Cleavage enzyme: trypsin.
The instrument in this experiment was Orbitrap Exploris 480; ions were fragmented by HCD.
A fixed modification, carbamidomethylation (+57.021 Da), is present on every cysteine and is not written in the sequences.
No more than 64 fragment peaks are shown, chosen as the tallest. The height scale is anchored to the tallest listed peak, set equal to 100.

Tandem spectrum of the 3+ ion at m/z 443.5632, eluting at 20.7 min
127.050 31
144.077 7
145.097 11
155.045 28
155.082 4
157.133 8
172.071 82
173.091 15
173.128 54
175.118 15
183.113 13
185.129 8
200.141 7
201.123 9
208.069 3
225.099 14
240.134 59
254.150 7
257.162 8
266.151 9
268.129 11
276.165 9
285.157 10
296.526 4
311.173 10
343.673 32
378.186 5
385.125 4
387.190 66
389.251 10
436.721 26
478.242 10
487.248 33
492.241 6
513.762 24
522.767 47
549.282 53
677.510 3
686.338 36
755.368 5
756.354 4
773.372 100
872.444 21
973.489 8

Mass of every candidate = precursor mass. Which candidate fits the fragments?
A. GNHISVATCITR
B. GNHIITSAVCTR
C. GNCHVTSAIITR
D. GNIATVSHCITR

Candidate D: GNIATVSHCITR. Tally of matched b and y ions: 5 for A, 3 for B, 4 for C and 15 for D.

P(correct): 99%
Peaks accounted for: 175.118 -> y1 +R, 276.165 -> y2 +T, 389.251 -> y3 +I, 549.282 -> y4 +C, 686.338 -> y5 +H, 343.673 -> y5^2, 773.372 -> y6 +S, 387.190 -> y6^2, 872.444 -> y7 +V, 436.721 -> y7^2, 973.489 -> y8 +T, 487.248 -> y8^2, 522.767 -> y9^2 +A, 172.071 -> b2 +GN, 285.157 -> b3 +I, 755.368 -> y6-H2O, 756.354 -> y6-NH3, 378.186 -> y6-H2O^2, 478.242 -> y8-H2O^2, 513.762 -> y9-H2O^2, 155.045 -> b2-NH3, 268.129 -> b3-NH3, 144.077 -> a2, 257.162 -> a3, 145.097 -> int(AT-CO), 155.082 -> int(AT-H2O), 157.133 -> int(IA-CO), 173.091 -> int(AT), 173.128 -> int(TV-CO), 183.113 -> int(TV-H2O), 185.129 -> int(IA), 201.123 -> int(TV), 225.099 -> int(SH)